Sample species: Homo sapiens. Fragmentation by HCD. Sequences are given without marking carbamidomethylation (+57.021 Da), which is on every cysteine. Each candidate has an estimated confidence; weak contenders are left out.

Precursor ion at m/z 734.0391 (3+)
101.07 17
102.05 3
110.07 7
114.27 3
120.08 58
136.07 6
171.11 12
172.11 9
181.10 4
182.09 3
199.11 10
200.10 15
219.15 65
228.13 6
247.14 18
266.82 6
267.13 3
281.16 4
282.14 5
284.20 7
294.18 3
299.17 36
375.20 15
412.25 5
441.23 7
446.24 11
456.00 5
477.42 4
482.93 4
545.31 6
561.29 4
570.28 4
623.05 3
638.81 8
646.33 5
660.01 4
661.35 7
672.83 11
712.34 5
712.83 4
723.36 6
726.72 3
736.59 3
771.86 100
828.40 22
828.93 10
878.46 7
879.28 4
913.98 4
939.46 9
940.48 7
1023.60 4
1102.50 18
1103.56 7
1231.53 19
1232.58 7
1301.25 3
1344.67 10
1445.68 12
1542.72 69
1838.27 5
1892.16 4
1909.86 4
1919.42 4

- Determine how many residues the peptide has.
  The peptide is 18 residues long.

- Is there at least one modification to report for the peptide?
  No, nothing to report.

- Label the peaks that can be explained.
  y2 +FT 267.13
y5 +TRH 661.35
y8 +YDY 1102.50
y9 +E 1231.53
y10++ +I 672.83
y11 +T 1445.68
y12 +P 1542.72
y12++ 771.86
y13++ +I 828.40
b2 +FV 247.14
b3 +Q 375.20
b4 +A 446.24
b5 +V 545.31
y1-H2O 102.05
a2 219.15
int(AV) 171.11
int(QA-CO) 172.11
int(PT-H2O) 181.10
int(PT) 199.11
int(QA) 200.10
int(VQ) 228.13
int(AVI) 284.20
int(VQA) 299.17
int(QAVI) 412.25
int(PTIE) 441.23
immonium Q 101.07
immonium H 110.07
immonium F 120.08
immonium Y 136.07

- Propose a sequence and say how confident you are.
  * FVQAVIPTIEYDYTRHFT, 0.99

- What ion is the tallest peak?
  You are looking at y12++ at m/z 771.86, which corresponds to the last 12 residues (PTIEYDYTRHFT), charge 2+.